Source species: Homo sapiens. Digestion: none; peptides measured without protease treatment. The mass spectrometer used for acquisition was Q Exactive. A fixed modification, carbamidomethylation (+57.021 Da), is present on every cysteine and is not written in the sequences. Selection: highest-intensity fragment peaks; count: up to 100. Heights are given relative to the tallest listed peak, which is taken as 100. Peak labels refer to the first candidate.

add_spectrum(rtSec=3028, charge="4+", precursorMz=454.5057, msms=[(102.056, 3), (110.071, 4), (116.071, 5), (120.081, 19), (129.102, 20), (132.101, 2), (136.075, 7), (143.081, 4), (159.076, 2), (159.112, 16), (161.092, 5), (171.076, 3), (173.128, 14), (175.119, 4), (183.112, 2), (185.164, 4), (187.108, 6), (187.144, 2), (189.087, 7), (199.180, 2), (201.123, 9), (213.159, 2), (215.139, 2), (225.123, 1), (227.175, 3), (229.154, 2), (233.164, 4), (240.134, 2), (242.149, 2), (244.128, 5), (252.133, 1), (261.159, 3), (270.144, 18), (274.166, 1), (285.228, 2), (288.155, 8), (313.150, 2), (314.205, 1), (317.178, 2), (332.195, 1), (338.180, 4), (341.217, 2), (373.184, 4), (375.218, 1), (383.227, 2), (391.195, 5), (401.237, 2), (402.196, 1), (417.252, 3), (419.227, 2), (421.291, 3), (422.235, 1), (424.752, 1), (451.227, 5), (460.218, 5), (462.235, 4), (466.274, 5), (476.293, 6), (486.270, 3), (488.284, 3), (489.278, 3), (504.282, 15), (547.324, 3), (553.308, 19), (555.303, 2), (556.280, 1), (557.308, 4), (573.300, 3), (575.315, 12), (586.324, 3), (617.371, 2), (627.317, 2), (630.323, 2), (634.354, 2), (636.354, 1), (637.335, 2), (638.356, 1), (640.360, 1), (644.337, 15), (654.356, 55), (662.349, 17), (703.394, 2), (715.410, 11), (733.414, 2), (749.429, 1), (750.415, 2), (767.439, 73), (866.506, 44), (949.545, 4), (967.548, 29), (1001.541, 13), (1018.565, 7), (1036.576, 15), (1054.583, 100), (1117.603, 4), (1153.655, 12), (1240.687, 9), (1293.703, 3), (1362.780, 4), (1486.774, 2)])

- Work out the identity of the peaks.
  {"175.119": "y1", "338.180": "y2", "466.274": "y3", "553.308": "y4", "654.356": "y5", "767.439": "y6", "866.506": "y7", "967.548": "y8", "1054.583": "y9", "1153.655": "y10", "1240.687": "y11", "244.128": "b2", "391.195": "b3", "504.282": "b4", "575.315": "b5", "662.349": "b6", "637.335": "y5-NH3", "749.429": "y6-H2O", "750.415": "y6-NH3", "375.218": "y6-H2O++", "424.752": "y7-H2O++", "949.545": "y8-H2O", "1036.576": "y9-H2O", "1293.703": "y12-H2O", "373.184": "b3-H2O", "486.270": "b4-H2O", "557.308": "b5-H2O", "644.337": "b6-H2O", "547.324": "a5", "634.354": "a6", "159.076": "int. AS", "159.112": "int. SV-CO", "161.092": "int. ST-CO", "171.076": "int. ST-H2O", "173.128": "int. TV-CO", "183.112": "int. TV-H2O", "185.164": "int. VL-CO", "187.108": "int. SV", "187.144": "int. LT-CO", "189.087": "int. ST", "201.123": "int. TV", "213.159": "int. VL", "215.139": "int. LT", "233.164": "int. FL-CO", "261.159": "int. FL", "270.144": "int. VST-H2O", "288.155": "int. VST", "314.205": "int. TVL", "332.195": "int. FLA", "401.237": "int. STVL", "419.227": "int. FLAS", "120.081": "imm F", "136.075": "imm Y"}

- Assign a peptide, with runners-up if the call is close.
  DKFLASVSTVLTSKYR
Confidence in the match: 98%
Competing matches: none

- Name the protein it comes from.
  Hemoglobin subunit alpha (HBA1, P69905), residues 127 to 142.

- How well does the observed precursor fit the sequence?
  With a calculated m/z of 454.5057, the error comes to -0.1 ppm.